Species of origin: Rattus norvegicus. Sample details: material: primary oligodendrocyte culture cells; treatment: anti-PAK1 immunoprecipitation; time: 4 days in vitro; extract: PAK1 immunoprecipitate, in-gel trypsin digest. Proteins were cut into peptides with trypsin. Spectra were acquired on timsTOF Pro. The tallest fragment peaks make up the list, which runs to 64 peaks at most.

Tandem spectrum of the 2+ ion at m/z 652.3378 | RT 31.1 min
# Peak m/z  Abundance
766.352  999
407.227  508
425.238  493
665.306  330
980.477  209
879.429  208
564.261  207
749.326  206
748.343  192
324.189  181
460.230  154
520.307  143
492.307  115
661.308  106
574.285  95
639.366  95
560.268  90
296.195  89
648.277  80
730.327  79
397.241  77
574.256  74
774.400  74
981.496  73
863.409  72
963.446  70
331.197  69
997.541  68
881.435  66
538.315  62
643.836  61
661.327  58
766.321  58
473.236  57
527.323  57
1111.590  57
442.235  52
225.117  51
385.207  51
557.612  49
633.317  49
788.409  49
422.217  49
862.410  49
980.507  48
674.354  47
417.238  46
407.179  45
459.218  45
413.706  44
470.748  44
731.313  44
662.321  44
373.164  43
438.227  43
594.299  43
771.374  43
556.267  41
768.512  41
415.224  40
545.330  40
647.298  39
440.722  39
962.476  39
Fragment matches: {"y5": 564.261, "y6": 665.306, "y7": 766.352, "y8": 879.429, "y9": 980.477, "b3": 324.189, "b4": 425.238, "b5": 538.315, "b6": 639.366, "b9": 997.541, "b10": 1111.590, "y6-H2O": 647.298, "y6-NH3": 648.277, "y7-H2O": 748.343, "y7-NH3": 749.326, "y8-NH3": 862.410, "y9-H2O": 962.476, "y9-NH3": 963.446, "b4-H2O": 407.227, "b5-H2O": 520.307, "b9-NH3": 980.507, "a3": 296.195, "a4": 397.241, "parent-NH3(2+)": 643.836, "int TTK": 331.197, "int KENS": 459.218}
Best candidate: (-17.03)-QLVTITTKENSS (prob. 0.99)
PTMs: cyclisation to pyroglutamate on the N-terminus | Formula: C55H94N14O22 | Monoisotopic mass: 1302.6667 Da | Cleavages seen: 7 of 11 | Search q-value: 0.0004 | Protein: ARF GTPase-activating protein GIT2 (Git2, Q66H91) | Position in protein: 748-759 | Taxon: Rattus norvegicus | Observed mass: 1302.661 Da | Order taken from the database: Q1-V3, K8-E9